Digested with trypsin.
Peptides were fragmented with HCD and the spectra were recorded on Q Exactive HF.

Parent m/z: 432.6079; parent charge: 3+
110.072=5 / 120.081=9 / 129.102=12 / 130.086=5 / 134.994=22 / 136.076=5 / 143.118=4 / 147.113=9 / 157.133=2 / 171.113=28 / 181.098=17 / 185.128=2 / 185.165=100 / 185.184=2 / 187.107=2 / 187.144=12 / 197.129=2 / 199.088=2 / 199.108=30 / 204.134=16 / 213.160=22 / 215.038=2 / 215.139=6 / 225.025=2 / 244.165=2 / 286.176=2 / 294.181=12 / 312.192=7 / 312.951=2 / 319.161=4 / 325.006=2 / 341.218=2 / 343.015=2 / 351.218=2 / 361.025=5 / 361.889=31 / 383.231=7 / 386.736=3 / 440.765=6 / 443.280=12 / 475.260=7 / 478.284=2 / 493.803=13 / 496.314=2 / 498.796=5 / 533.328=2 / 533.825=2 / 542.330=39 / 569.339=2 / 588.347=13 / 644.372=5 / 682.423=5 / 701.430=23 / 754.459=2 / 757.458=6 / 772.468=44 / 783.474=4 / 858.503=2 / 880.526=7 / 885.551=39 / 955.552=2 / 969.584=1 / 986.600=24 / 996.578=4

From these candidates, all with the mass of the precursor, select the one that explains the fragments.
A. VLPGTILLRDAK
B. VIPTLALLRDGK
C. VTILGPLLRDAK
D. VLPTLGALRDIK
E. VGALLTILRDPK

B. Count the b and y ions that match: 5 for A, 15 for B, 1 for C, 9 for D and 3 for E.

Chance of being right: 0.99
Fragment annotation: y1-H2O 129.102 | y1-NH3 130.086 | y1 147.113 | internal LA-CO 157.133 | internal PT-CO 171.113 | internal PT-H2O 181.098 | internal LA 185.128 | a2 185.165 | y2-NH3 187.107 | internal TL-CO 187.144 | internal TL-H2O 197.129 | internal PT 199.108 | y2 204.134 | b2 213.160 | internal TL 215.139 | internal TLA 286.176 | internal IPT-H2O 294.181 | internal IPT 312.192 | y3 319.161 | y6(2+) 351.218 | y10(3+) 361.889 | internal PTLA 383.231 | y7(2+) 386.736 | y8(2+) 443.280 | y4 475.260 | y9(2+) 493.803 | internal PTLAL 496.314 | y10-H2O(2+) 533.328 | y10-H2O(2+) M+1 533.825 | y10(2+) 542.330 | y5 588.347 | y6 701.430 | y7-H2O 754.459 | y7 772.468 | y8 885.551 | y9 986.600